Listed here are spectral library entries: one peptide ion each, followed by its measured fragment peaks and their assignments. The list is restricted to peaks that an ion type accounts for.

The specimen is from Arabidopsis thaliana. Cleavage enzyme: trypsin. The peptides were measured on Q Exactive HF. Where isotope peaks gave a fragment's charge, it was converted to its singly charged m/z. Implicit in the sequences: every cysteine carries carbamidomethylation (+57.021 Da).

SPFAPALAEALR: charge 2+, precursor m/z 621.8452
86.097   67 [imm L/I]
120.081   194 [imm F]
141.102   13 [int. AP-CO]
157.097   109 [a2]
157.133   10 [int. AL-CO]
169.097   35 [int. AP]
175.119   37 [y1]
185.092   148 [b2]
185.129   11 [int. AL]
191.118   20 [int. FA-CO]
217.134   45 [int. PF-CO]
219.113   16 [int. FA]
245.128   47 [int. PF]
282.181   14 [int. PAL]
314.149   124 [b3-H2O]
316.165   61 [int. PFA]
332.160   287 [b3]
359.241   26 [y3]
375.202   62 [a4]
385.186   32 [b4-H2O]
403.198   181 [b4]
456.267   15 [y9^2]
488.283   16 [y4]
559.320   48 [y5]
578.334   22 [y11^2]
672.403   47 [y6]
743.445   48 [y7]
840.493   999 [y8]
911.531   178 [y9]
1058.596   132 [y10]
ID confidence: 99%

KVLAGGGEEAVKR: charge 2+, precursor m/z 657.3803
175.119   30 [y1]
210.160   12 [b2-H2O]
228.170   23 [b2]
323.243   16 [b3-H2O]
341.255   27 [b3]
384.295   12 [a4]
412.291   24 [b4]
648.376   14 [p-H2O^2]
788.429   10 [y7]
845.447   32 [y8]
902.468   131 [y9]
973.504   151 [y10]
1086.589   263 [y11]
1185.658   74 [y12]
1313.752   999 [p]
ID confidence: 99%

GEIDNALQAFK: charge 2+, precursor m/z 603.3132
84.045   54 [imm E-H2O]
84.081   78 [imm K-NH3]
86.097   999 [imm L/I]
101.071   56 [imm Q]
102.055   56 [imm E]
120.081   162 [imm F]
129.102   166 [y1-H2O]
130.086   85 [y1-NH3]
147.113   252 [y1]
159.077   229 [a2]
187.071   337 [b2]
201.123   78 [int. ID-CO]
229.117   95 [int. ID]
294.181   123 [y2]
300.154   63 [b3]
301.114   52 [int. DNA]
365.218   162 [y3]
414.196   40 [int. IDNA]
476.251   49 [y4-NH3]
493.276   93 [y4]
606.360   143 [y5]
677.399   120 [y6]
791.444   222 [y7]
889.442   46 [y8-NH3]
906.468   499 [y8]
1019.550   153 [y9]
ID confidence: 99%

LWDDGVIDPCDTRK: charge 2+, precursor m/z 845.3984
129.102   42 [y1-H2O]
159.091   70 [imm W]
272.124   66 [int. DGV]
272.176   174 [a2]
288.082   30 [int. DDG]
300.171   182 [b2]
385.208   34 [int. DGVI]
387.151   87 [int. DDGV]
404.261   135 [y3]
415.196   99 [b3]
417.140   34 [int. WDD]
530.224   61 [b4]
580.793   38 [y10^2]
587.247   51 [b5]
638.297   35 [y11^2]
658.320   104 [a6]
686.313   127 [b6]
695.819   49 [y12^2]
759.346   24 [y6-NH3]
776.371   999 [y6]
891.397   263 [y7]
914.424   56 [b8]
1004.483   332 [y8]
1160.569   147 [y10]
1275.599   70 [y11]
1390.627   293 [y12]
1576.703   108 [y13]
ID confidence: 99%